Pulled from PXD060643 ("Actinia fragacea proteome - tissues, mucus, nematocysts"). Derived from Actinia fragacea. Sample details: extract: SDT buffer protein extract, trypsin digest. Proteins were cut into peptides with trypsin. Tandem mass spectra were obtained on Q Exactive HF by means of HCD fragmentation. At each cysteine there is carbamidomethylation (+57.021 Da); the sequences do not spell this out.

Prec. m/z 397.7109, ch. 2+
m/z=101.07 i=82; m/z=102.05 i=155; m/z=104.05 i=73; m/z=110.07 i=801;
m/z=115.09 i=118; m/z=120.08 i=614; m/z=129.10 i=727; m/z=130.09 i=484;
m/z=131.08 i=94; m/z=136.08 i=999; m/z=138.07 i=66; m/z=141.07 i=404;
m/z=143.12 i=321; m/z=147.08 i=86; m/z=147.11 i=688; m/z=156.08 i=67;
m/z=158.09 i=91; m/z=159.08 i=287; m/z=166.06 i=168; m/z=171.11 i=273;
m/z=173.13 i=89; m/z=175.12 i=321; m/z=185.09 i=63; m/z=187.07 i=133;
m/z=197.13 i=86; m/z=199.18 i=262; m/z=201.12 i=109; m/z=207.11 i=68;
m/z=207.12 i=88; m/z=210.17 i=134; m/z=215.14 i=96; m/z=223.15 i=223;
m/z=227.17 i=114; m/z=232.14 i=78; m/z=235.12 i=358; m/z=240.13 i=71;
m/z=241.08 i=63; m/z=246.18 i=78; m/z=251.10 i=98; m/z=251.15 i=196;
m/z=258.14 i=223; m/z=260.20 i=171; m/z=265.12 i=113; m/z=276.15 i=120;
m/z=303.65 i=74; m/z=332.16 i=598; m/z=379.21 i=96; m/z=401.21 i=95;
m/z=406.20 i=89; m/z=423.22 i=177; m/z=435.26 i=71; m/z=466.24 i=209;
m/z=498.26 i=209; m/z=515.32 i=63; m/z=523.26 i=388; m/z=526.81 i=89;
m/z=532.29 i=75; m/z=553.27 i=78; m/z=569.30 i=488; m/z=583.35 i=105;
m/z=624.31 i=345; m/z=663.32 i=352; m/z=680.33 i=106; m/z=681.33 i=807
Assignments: 120.08 is F immonium, 143.12 is a2+, 158.09 is y1-NH3+, 171.11 is b2+, 175.12 is y1+, 232.14 is y2+, 303.65 is y6-H2O++, 332.16 is y7-H2O++, 379.21 is y3+, 466.24 is y4+, 523.26 is y5+, 624.31 is y6+, 663.32 is y7-H2O+, 681.33 is y7+
Sequence: LGTGSFGR 99%
Theoretical neutral mass: 793.4083 Da
Precursor error: -1.3 ppm
Intensity explained: 32%
Cleavages seen: 7 of 7
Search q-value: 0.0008
Measured neutral mass: 793.407 Da
Termini: one end was not made by the enzyme
Residues the ladder does not order: none